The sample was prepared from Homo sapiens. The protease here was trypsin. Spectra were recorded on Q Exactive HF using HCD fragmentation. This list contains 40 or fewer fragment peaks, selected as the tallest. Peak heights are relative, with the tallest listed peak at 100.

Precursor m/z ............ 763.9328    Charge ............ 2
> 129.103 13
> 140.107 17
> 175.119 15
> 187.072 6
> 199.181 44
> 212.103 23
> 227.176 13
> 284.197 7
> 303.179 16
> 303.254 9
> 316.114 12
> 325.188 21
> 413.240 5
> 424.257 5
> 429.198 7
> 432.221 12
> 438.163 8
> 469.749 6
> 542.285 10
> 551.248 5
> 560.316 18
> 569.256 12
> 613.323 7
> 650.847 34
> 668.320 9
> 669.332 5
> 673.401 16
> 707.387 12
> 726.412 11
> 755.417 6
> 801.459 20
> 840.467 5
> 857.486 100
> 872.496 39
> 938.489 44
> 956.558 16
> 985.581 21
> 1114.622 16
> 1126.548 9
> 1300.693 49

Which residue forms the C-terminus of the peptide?
That is arginine (R).

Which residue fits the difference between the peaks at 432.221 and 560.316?
Subtraction gives 128.095, which matches the residue mass of lysine (K) (128.095).

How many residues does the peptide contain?
Peptide length = 13 residues.

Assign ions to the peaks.
y1 at 175.119, int. GE at 187.072, a2 at 199.181, b2 at 227.176, b3 at 284.197, y2 at 303.179, int. GEE at 316.114, b4 at 413.240, int. IGEE at 429.198, y3 at 432.221, b5 at 542.285, y4 at 560.316, y11 2+ at 650.847, y5 at 673.401, y12 2+ at 707.387, p-NH3 2+ at 755.417, y6 at 801.459, y7 at 872.496, y8 at 985.581, y9 at 1114.622, y11 at 1300.693

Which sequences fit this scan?
#1 LIGEELAQLKEQR [99%]